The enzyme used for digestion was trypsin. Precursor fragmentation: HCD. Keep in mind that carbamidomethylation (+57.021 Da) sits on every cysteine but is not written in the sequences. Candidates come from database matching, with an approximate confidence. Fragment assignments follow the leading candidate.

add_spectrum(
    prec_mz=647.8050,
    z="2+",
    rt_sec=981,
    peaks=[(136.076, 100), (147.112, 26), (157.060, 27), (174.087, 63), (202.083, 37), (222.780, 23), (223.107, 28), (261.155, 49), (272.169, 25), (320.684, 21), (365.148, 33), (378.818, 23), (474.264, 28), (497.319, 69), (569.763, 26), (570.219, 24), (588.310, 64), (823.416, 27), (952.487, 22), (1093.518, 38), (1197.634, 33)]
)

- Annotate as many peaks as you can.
  147.11: y1, 261.16: y2, 474.26: y4, 588.31: y5, 1093.52: y9, 202.08: b2, 365.15: b3, 174.09: a2, 136.08: Imm-Y

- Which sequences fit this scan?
  #1 NSYDQVNNVNK	99%

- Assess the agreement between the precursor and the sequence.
  Since the calculated m/z is 647.8047, the error works out to +0.4 ppm.

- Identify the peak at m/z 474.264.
  The identity of the m/z 474.264 peak is y4: the last 4 residues (NVNK), charge 1+.

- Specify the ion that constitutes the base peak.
  That's Imm-Y at m/z 136.076, in other words the immonium ion of tyrosine.